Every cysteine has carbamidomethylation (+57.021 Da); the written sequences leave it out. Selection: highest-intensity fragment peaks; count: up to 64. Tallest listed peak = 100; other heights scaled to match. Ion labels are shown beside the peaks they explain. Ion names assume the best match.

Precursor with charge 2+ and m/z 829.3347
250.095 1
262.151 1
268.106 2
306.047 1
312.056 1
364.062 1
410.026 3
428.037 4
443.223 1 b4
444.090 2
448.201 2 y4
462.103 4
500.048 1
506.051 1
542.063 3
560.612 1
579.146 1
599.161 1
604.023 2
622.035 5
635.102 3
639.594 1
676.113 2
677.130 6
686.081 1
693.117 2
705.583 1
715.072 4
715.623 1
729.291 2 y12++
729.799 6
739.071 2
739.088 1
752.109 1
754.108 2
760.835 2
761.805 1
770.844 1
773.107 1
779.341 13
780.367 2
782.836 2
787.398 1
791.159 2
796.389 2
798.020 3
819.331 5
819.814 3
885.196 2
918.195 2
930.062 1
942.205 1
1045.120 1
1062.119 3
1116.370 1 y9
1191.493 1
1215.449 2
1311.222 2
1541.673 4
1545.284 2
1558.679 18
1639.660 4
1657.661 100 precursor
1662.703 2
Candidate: AENKVENET[Phospho]DEGDK [very likely]
Chemical formula: C62H101N18O33P | Intensity explained: 41% | Cleavages seen: 4 of 13 | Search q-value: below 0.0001 | Source protein: SWI/SNF complex subunit SMARCC1 (SMARCC1, Q92922) | Location: 793-806 | Observed mass: 1656.655 Da | Stretches of unproven order: A1-E2, N3-K4, E6-D10, E11-K14

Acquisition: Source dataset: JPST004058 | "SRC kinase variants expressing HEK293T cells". The sample was prepared from Homo sapiens. Recorded for this sample: strain: HEK293T; material: cell lysate; extract: TiO2 phosphopeptide enrichment. Proteins were subjected to digestion with trypsin.